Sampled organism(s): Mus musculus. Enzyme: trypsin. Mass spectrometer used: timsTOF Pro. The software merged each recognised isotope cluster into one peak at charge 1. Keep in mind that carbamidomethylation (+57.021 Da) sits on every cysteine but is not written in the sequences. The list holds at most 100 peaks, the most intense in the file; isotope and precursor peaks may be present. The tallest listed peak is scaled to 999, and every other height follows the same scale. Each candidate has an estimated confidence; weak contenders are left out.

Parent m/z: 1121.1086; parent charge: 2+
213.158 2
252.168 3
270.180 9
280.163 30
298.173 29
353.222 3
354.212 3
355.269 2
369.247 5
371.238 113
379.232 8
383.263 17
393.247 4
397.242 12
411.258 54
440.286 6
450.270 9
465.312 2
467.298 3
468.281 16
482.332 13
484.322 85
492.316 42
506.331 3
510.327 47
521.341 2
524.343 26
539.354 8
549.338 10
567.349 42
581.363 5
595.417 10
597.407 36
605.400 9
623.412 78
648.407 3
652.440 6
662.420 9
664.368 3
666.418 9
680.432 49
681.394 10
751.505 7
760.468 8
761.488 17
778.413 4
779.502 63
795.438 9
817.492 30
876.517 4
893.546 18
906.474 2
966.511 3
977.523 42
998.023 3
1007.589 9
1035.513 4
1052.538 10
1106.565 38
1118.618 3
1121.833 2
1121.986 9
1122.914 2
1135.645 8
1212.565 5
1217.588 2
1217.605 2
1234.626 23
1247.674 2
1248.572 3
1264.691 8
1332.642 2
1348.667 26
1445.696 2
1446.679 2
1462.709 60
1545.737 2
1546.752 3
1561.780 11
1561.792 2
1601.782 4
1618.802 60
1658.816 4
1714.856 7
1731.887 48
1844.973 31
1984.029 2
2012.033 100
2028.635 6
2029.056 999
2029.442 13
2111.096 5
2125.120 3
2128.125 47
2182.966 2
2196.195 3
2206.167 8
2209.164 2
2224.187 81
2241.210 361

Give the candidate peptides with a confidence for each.
IVPSIIGVNNQECGYILPVR (very high)

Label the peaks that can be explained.
b2 at 213.158 | int. IGV at 270.180 | int. PSI-H2O at 280.163 | int. PSI at 298.173 | y3-NH3 at 354.212 | a4 at 369.247 | y3 at 371.238 | b4-H2O at 379.232 | int. IIGV at 383.263 | b4 at 397.242 | int. PSII at 411.258 | y4-NH3 at 467.298 | int. PSIIG at 468.281 | a5 at 482.332 | y4 at 484.322 | b5-H2O at 492.316 | b5 at 510.327 | int. PSIIGV at 567.349 | a6 at 595.417 | y5 at 597.407 | b6-H2O at 605.400 | b6 at 623.412 | a7 at 652.440 | b7-H2O at 662.420 | b7 at 680.432 | a8 at 751.505 | y6 at 760.468 | b8-H2O at 761.488 | b8 at 779.502 | y7 at 817.492 | b9-NH3 at 876.517 | b9 at 893.546 | y17++ at 966.511 | y8 at 977.523 | b10 at 1007.589 | y9 at 1106.565 | b11-NH3 at 1118.618 | b11 at 1135.645 | y10-NH3 at 1217.605 | y10 at 1234.626 | b12-NH3 at 1247.674 | b12 at 1264.691 | y11 at 1348.667 | y12-NH3 at 1445.696 | y12 at 1462.709 | y13 at 1561.780 | y14-NH3 at 1601.782 | y14 at 1618.802 | y15-NH3 at 1714.856 | y15 at 1731.887 | y16 at 1844.973 | y18-NH3 at 2012.033 | y18 at 2029.056 | y19-NH3 at 2111.096 | y19 at 2128.125 | precursor at 2241.210

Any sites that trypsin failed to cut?
No site was missed.

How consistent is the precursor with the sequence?
The theoretical m/z is 1121.1066, which gives an error of +1.7 ppm.

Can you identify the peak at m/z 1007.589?
Ion b10 is the peak at m/z 1007.589: the first 10 residues (IVPSIIGVNN), charge 1+.